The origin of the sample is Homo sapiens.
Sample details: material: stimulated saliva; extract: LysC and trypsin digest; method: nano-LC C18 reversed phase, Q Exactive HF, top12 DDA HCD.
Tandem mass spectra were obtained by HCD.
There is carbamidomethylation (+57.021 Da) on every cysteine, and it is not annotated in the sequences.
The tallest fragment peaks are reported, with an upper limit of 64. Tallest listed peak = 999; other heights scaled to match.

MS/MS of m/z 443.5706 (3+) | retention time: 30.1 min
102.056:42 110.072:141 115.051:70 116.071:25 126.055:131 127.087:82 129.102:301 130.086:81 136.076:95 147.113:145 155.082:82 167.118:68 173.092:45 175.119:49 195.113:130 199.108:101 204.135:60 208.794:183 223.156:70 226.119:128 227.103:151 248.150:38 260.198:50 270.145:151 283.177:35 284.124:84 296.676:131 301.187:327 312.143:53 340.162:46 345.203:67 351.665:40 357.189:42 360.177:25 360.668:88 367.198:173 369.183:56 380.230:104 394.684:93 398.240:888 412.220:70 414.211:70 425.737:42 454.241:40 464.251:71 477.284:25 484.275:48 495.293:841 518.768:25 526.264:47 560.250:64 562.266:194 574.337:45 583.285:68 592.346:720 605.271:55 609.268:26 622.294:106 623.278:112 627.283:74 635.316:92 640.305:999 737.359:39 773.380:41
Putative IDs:
1. GGNKPQ[+0.9840]GPPPPPGK	90%
2. GGN[+0.9840]KPQGPPPPPGK	10%
The doubt is over which residue is modified.
Elemental formula: C59H93N17O18; Monoisotopic mass: 1327.6884 Da; Precursor error: +1.1 ppm; Backbone bonds with an ion: 11 of 13; Source protein: Basic salivary proline-rich protein 1 (PRB1, P04280); Location: 43-56; Organism: Homo sapiens; Measured neutral mass: 1327.690 Da; Order not fixed by the main ion series: N3-K4
Fragment annotation, taking the likeliest candidate: b2 = 115.051, int. GP-CO = 127.087, y1-H2O = 129.102, y1-NH3 = 130.086, y1 = 147.113, int. GP = 155.082, int. PP-CO = 167.118, int. PP = 195.113, int. PQ[+0.9840]-CO = 199.108, y2 = 204.135, int. PQ[+0.9840] = 227.103, y5²⁺ = 248.150, y3-H2O = 283.177, int. PQ[+0.9840]G = 284.124, y6²⁺ = 296.676, y3 = 301.187, b7-NH3²⁺ = 312.143, b4-NH3 = 340.162, y7²⁺ = 345.203, b4 = 357.189, b8-H2O²⁺ = 360.177, b8-NH3²⁺ = 360.668, b8²⁺ = 369.183, y4-H2O = 380.230, y4 = 398.240, int. KPQ[+0.9840]G = 412.220, b5 = 454.241, y5 = 495.293, b6 = 583.285, y6 = 592.346, b7-H2O = 622.294, b7-NH3 = 623.278, b7 = 640.305, b8 = 737.359